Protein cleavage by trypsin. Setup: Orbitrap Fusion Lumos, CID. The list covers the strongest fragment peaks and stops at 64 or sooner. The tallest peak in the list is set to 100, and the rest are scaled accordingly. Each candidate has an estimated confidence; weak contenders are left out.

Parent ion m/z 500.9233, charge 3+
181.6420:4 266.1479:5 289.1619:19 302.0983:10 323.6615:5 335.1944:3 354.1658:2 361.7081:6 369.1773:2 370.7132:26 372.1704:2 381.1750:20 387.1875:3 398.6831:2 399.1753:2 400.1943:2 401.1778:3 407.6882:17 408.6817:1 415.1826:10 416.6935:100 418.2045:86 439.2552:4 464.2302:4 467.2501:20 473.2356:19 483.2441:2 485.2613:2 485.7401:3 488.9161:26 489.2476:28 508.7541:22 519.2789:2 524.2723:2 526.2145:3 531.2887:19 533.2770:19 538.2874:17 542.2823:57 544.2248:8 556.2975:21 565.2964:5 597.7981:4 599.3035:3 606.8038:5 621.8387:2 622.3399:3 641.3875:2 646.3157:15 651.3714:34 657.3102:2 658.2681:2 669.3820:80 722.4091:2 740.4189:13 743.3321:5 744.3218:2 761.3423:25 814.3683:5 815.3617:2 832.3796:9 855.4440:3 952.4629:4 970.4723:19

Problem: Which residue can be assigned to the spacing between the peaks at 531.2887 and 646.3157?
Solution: A residue mass of 115.0269, that of aspartate (D), matches the observed gap of 115.0270.

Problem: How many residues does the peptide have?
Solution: 13 residues long.

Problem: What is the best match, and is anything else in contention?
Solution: EELLAIADDLENR
Confidence in the match: 0.99

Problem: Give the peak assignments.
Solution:
y4++ 266.15
y2 289.16
ADD internal 302.10
y5++ 323.66
b3-H2O 354.17
y6++ 381.18
y3-H2O 400.19
y3-NH3 401.18
y7-H2O++ 407.69
IADD internal 415.18
y7++ 416.69
y3 418.20
y8-H2O++ 464.23
b4-H2O 467.25
y8++ 473.24
b4 485.26
y9++ 508.75
y4 531.29
b5-H2O 538.29
b5 556.30
y10++ 565.30
y11++ 621.84
y11++ iso1 622.34
a6 641.39
y5 646.32
b6-H2O 651.37
b6 669.38
b7-H2O 722.41
b7 740.42
y6-H2O 743.33
y6-NH3 744.32
y6 761.34
y7-H2O 814.37
y7 832.38
b8 855.44
b9-H2O 952.46
b9 970.47